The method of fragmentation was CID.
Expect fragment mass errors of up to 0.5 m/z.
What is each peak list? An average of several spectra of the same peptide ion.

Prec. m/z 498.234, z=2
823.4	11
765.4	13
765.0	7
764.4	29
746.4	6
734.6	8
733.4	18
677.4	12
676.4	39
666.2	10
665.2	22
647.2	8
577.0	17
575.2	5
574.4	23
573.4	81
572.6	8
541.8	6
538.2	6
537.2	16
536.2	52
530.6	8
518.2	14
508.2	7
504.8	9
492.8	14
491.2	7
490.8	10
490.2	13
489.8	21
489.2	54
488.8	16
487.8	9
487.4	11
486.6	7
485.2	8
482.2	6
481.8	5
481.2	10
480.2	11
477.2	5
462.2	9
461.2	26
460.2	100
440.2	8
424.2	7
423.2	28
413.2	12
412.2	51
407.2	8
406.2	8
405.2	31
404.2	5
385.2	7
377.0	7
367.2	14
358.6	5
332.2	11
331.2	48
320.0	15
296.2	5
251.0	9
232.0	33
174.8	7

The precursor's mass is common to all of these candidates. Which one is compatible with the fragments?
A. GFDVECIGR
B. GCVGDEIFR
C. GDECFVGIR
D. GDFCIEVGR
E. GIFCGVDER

Final answer: D, GDFCIEVGR. b and y ions matched to peaks: 6 for A, 1 for B, 5 for C, 13 for D and 5 for E.

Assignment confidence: 99%
Peak annotations:
y2 232.0
b3 320.0
y3 331.2
b4-H2O 405.2
b4-H2O 13C 406.2
y7^2+ 412.2
b4 423.2
b4 13C 424.2
y4 460.2
y4 13C 461.2
parent-H2O^2+ 489.2
a5 508.2
b5-H2O 518.2
b5 536.2
b5 13C 537.2
y5 573.4
y5 13C 574.4
b6-H2O 647.2
b6 665.2
b6 13C 666.2
y6 676.4
y6 13C 677.4
b7-H2O 746.4
b7 764.4
y7 823.4